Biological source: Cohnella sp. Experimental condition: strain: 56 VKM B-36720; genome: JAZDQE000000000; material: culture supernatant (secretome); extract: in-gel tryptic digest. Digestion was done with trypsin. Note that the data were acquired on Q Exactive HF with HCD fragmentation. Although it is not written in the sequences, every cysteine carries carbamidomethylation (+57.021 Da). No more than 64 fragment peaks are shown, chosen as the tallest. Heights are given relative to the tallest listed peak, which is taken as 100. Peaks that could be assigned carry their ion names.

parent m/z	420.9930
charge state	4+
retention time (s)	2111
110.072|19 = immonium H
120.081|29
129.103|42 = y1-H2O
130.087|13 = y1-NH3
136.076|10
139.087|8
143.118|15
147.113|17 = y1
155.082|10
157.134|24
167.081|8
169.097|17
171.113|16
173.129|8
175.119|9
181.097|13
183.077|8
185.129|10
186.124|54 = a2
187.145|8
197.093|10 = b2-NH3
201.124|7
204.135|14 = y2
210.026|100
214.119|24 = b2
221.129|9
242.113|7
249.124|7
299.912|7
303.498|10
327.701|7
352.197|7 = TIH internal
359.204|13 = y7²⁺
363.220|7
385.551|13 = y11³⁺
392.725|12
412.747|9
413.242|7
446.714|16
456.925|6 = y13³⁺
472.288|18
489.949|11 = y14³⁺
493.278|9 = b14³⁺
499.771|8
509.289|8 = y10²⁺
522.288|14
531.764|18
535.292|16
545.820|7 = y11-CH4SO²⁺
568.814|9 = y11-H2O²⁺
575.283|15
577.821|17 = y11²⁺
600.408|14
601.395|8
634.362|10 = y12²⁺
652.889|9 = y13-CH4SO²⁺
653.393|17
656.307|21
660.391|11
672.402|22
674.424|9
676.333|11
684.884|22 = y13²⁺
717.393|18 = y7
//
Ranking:
* VNVTIHTAKPGM[Oxidation]VIGK | almost certain
PTMs: oxidation on M12
Calculated mass: 1679.9393 Da
Protein match: Small ribosomal subunit protein uS3 (rpsC, A0ABT6T9Z9)
Location: 63-78
Order taken from the database: V1-N2, T7-K9, P10-I14